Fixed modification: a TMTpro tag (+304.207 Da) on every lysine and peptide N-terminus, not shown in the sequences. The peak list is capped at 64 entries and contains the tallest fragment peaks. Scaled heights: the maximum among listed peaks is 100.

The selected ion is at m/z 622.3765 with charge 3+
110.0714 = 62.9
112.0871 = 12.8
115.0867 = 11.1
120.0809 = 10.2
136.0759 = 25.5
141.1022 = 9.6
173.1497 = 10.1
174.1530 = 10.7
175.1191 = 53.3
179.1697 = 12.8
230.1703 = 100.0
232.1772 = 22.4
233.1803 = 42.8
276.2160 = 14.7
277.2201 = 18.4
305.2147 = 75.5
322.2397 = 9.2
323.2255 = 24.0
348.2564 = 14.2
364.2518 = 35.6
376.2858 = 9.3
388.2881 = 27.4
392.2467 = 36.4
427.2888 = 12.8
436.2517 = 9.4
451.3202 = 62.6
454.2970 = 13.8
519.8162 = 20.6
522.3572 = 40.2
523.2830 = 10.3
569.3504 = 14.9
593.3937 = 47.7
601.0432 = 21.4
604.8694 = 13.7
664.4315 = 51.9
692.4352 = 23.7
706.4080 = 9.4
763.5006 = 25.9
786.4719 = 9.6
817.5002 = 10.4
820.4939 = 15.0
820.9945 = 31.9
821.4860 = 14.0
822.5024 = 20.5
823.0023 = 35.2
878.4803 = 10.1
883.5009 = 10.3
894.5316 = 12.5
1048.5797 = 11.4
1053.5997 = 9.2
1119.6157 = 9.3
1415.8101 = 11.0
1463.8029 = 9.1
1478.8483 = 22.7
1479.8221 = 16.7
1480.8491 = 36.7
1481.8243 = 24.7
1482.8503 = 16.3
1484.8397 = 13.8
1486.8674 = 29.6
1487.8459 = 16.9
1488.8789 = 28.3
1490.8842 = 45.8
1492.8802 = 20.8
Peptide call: SMKM[+15.9949]VAAAK (prob. 65%) / SM[+15.9949]KMVAAAK (prob. 30%)
Localization is not certain.
From protein: ATP synthase F(1) complex subunit gamma, mitochondrial (ATP5F1C, P36542)
Observed mass: 1864.108 Da
Explained peaks (first sequence):
  305.2147 tag ion
  364.2518 a1
  392.2467 b1
  451.3202 y1
  522.3572 y2
  523.2830 b2
  593.3937 y3
  601.0432 precursor-CH4SO 3+
  664.4315 y4
  763.5006 y5

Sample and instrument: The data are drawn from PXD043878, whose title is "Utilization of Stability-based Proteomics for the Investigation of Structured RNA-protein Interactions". Sampled organism(s): Homo sapiens. Recorded for this sample: strain: LNCaP; material: nuclear lysate. Proteins were subjected to digestion with trypsin. These are HCD spectra acquired on Orbitrap Exploris 480.